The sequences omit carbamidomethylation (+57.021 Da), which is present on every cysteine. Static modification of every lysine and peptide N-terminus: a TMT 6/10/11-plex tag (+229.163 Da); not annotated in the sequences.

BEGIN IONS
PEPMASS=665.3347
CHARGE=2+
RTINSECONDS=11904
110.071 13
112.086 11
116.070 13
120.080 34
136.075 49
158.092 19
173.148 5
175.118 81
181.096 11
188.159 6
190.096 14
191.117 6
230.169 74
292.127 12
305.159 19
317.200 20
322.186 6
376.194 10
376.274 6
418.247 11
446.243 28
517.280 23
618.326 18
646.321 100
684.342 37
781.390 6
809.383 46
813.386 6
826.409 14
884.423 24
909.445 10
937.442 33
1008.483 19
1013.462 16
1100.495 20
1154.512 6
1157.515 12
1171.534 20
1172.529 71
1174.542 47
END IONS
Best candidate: SEAEYQAFR
Probability correct: 99%
Competing matches: none in contention
Modified residues: only the fixed ones
Chemical formula: C56[13C]4H89N14[15N]O19
Precursor error: -1.1 ppm
Share of listed intensity explained: 73%
Cleavages seen: 8 of 8
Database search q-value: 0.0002
Protein: Uncharacterized protein (CHLRE_03g143827v5, A0A2K3DV21)
Species: Chlamydomonas reinhardtii
Observed mass: 1328.655 Da
Residues the ladder does not order: none
Labelled peaks:
112.09	imm. R-NH3
120.08	imm. F
136.08	imm. Y
158.09	y1-NH3
175.12	y1
230.17	whole tag
292.13	YQ internal
305.16	y2-NH3
317.20	b1
322.19	y2
376.19	y3-NH3
418.25	a2
446.24	b2
517.28	b3
618.33	a4
646.32	b4
684.34	y5
781.39	a5
809.38	b5
813.39	y6
884.42	y7
909.45	a6
937.44	b6
1008.48	b7
1013.46	y8

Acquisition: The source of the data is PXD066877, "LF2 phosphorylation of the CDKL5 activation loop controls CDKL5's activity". Derived from Chlamydomonas reinhardtii. The sample: method: TMT 6-plex, Q Exactive Plus. Proteolysis: trypsin. Fragmented by HCD.